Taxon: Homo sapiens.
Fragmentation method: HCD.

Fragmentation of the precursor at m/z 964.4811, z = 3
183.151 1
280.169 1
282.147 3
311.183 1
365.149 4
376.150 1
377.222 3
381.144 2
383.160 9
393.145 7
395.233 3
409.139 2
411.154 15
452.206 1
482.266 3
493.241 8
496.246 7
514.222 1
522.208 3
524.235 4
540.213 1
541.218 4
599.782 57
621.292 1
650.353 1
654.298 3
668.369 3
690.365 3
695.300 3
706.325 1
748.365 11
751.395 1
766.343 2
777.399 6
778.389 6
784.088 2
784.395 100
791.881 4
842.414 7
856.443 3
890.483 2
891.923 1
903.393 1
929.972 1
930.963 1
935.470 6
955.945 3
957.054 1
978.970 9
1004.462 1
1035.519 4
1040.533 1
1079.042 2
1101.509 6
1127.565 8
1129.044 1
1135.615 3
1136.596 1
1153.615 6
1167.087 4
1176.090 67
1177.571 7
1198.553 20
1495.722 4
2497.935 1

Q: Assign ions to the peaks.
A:
493.241,y5
695.300,y7 +SD
766.343,y8 +A
903.393,y9 +H
452.206,y9++
1004.462,y10 +T
1101.509,y11 +P
1198.553,y12 +P
599.782,y12++
1495.722,y15 +PSL
748.365,y15++
791.881,y16++ +S
842.414,y17++ +T
891.923,y18++ +V
935.470,y19++ +S
978.970,y20++ +S
1035.519,y21++ +L
1079.042,y22++ +S
1127.565,y23++ +P
1176.090,y24++ +P
1167.087,y24-H2O++
411.154,b4-NH3
524.235,b5-NH3
621.292,b6-NH3
282.147,internal PPS
395.233,internal SPLP
482.266,internal PPSLS

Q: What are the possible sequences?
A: QDSPLPPSLSSVTSPSLPPTHASDSGSSR
Match confidence: 99%

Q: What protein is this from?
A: Toll/interleukin-1 receptor domain-containing adapter protein (TIRAP, P58753), residues 53 to 81.

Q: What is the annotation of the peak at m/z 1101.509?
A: The peak at m/z 1101.509 comes from y11, that is, the last 11 residues (PTHASDSGSSR), charge 1+.

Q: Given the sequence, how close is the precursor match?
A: The expected m/z is 964.4721, making the error +9.3 ppm.

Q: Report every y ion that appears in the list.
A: y5, y7, y8, y9, y10, y11, y12, y15, y16, y17, y18, y19, y20, y21, y22, y23 and y24.